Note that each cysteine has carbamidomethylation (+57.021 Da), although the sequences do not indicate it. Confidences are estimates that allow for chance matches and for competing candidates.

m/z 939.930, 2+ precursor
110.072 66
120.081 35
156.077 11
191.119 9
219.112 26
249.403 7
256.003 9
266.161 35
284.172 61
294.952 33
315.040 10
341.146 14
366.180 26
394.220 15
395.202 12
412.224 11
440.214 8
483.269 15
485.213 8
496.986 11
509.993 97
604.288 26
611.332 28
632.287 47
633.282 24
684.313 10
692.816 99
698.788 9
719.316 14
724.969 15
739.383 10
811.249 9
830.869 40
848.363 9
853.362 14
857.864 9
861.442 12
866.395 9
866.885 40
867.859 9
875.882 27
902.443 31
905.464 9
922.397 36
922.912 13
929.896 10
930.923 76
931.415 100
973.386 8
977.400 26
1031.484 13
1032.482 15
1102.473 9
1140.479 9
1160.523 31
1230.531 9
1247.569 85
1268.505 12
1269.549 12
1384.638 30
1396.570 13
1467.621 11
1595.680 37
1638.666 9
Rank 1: FAFEHSEEYQQAQHK
ID confidence: 99%
Runners-up: none
PTMs: none | Elemental formula: C84H115N23O27 | Monoisotopic mass: 1877.8333 Da | Bond coverage: 14 of 14 | Measured neutral mass: 1877.845 Da
Labelled peaks:
110.072 66 imm. H
120.081 35 imm. F
156.077 11 none
191.119 9 a2
219.112 26 b2
249.403 7 none
256.003 9 none
266.161 35 y2-H2O
284.172 61 y2
294.952 33 none
315.040 10 none
341.146 14 none
366.180 26 b3
394.220 15 y3-H2O
395.202 12 y3-NH3
412.224 11 y3
440.214 8 none
483.269 15 y4
485.213 8 int(AFEH)
496.986 11 none
509.993 97 none
604.288 26 a5
611.332 28 y5
632.287 47 b5
633.282 24 none
684.313 10 y11-NH3 2+
692.816 99 y11 2+
698.788 9 b11 2+
719.316 14 b6
724.969 15 none
739.383 10 y6
811.249 9 none
830.869 40 y13 2+
848.363 9 b7
853.362 14 none
857.864 9 b14-H2O 2+
861.442 12 none
866.395 9 y14 2+
866.885 40 b14 2+
867.859 9 none
875.882 27 none
902.443 31 y7
905.464 9 none
922.397 36 none
922.912 13 none
929.896 10 none
930.923 76 parent-H2O 2+
931.415 100 parent-NH3 2+
973.386 8 none
977.400 26 b8
1031.484 13 y8
1032.482 15 y8 isotope
1102.473 9 none
1140.479 9 b9
1160.523 31 y9
1230.531 9 y10-NH3
1247.569 85 y10
1268.505 12 b10
1269.549 12 none
1384.638 30 y11
1396.570 13 b11
1467.621 11 b12
1595.680 37 b13
1638.666 9 none

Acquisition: The sample derives from Homo sapiens. Fragmentation: HCD.